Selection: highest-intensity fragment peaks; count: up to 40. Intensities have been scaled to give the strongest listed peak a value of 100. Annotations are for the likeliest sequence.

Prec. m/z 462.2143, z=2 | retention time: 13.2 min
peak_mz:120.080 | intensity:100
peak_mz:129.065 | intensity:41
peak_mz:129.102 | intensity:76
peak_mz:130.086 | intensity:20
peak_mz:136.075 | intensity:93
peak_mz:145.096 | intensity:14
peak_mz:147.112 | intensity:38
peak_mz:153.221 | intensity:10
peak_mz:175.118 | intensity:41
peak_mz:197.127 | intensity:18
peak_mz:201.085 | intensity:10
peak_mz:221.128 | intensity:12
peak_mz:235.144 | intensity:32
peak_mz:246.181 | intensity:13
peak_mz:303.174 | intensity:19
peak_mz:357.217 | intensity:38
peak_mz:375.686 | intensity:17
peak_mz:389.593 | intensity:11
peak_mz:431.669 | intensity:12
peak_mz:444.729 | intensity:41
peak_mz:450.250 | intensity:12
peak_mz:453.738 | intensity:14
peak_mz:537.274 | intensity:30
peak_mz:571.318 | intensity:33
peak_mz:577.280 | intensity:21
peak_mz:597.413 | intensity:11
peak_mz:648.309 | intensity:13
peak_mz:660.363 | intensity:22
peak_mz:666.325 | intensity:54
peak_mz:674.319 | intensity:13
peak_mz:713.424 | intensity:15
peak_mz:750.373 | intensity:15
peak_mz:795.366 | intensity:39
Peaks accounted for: 120.080 is F immonium, 129.065 is b_2, 175.118 is y_1, 303.174 is y_2, 450.250 is y_3, 537.274 is y_4, 648.309 is y_5-H2O, 666.325 is y_5, 795.366 is y_6
ID: GAEESFQR
Conf.: 0.99
PTMs: none; Bonds covered: 6 of 7; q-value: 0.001; Protein: Phosphotransferase (hxk-2, Q9XU15)

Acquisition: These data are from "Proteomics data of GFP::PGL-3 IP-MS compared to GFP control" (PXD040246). Organism: Caenorhabditis elegans. Sample conditions: material: embryos; treatment: heat stress (26 °C); extract: GFP-Trap immunoprecipitation. Enzyme used for proteolysis: trypsin. Measured on Orbitrap Exploris 480 (HCD).